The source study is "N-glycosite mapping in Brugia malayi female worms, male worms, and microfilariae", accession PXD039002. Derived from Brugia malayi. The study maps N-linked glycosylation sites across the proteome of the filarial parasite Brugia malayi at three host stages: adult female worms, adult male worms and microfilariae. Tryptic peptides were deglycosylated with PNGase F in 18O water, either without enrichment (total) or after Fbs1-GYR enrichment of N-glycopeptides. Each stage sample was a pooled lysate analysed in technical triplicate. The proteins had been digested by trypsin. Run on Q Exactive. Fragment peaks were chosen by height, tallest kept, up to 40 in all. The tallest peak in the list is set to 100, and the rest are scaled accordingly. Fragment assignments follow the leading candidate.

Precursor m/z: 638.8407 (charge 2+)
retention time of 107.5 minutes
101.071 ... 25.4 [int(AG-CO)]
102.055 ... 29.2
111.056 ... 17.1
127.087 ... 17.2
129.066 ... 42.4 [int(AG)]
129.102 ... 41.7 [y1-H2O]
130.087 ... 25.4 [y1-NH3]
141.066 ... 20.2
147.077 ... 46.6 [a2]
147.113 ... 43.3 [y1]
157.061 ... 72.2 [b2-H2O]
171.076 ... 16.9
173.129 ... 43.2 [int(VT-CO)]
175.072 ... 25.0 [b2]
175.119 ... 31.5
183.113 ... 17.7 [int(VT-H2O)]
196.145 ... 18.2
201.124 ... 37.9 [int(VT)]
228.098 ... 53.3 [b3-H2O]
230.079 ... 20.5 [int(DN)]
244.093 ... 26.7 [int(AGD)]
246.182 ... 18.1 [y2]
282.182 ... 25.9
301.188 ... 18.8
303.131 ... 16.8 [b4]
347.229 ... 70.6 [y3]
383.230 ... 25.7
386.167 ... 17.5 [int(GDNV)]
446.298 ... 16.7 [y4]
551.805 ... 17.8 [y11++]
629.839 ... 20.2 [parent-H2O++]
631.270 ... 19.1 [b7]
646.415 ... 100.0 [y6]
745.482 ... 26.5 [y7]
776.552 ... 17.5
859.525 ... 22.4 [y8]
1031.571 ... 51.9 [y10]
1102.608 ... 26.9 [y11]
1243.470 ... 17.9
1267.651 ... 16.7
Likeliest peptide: SSAGDNVTVVTVK, probability 0.99
Modifications: none
Monoisotopic mass: 1275.6670 Da
Precursor mass error: -0.2 ppm
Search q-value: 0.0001
From protein: BMA-MYO-3 (Bma-myo-3, A0A1P6BIP7)
Location: 59-71
Precursor neutral mass: 1275.667 Da